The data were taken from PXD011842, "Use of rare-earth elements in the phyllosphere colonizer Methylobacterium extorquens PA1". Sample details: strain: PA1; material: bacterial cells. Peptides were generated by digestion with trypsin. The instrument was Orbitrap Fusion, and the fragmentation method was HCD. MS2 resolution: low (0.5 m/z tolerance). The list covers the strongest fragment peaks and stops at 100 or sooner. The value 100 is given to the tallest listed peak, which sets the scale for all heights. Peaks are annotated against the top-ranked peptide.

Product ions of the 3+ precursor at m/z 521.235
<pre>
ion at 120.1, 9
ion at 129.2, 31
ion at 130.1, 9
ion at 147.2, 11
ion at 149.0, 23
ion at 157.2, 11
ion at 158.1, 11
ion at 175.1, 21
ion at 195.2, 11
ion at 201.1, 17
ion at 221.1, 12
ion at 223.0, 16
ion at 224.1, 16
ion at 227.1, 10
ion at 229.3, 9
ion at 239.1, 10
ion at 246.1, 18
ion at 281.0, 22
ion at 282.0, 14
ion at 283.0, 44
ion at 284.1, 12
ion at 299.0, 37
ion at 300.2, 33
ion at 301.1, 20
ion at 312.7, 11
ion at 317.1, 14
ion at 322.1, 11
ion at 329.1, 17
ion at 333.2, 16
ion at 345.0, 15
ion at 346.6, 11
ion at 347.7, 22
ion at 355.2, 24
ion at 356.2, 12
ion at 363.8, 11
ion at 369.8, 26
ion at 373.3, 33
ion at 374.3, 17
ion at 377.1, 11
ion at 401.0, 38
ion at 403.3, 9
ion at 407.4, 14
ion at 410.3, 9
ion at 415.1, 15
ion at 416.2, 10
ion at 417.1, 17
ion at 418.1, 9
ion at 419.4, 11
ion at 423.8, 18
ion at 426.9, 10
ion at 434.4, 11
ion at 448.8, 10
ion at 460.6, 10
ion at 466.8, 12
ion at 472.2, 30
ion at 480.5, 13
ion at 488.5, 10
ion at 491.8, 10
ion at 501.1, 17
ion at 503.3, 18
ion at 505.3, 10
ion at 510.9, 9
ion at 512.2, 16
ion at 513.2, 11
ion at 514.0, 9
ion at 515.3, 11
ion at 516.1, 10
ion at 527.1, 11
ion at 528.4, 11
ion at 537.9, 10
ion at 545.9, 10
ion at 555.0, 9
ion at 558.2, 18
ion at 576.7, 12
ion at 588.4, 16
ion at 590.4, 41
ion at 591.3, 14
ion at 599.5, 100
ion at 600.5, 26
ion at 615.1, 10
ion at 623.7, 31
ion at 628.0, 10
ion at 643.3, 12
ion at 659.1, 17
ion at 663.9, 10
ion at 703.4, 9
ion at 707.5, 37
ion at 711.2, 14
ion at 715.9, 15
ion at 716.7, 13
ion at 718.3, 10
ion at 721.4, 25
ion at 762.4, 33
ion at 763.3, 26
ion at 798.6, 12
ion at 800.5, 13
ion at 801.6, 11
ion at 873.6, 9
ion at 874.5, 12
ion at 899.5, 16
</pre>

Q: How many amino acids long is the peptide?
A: 13 residues.

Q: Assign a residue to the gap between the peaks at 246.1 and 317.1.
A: Here the gap is 71.0, a match for alanine (A) with its residue mass of 71.0.

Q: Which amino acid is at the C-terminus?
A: Arginine, R.

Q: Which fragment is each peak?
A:
y1+ +R	175.1
y3+ +PT	373.3
y5+ +PE	599.5
y6+ +Y	762.4
y7+ +H	899.5
y10++ +MNT	623.7
y11++ +A	659.1
y12++ +N	715.9
b2+ +MN	246.1
b3+ +A	317.1
b7++	401.0
y1-H2O+	157.2
y1-NH3+	158.1
y3-H2O+	355.2
y5+ iso1	600.5

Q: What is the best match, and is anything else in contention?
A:
#1 MNAMNTHYPEPTR	very strong

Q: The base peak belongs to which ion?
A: Assignment for m/z 599.5: y5+, i.e. the last 5 residues (PEPTR), charge 1+.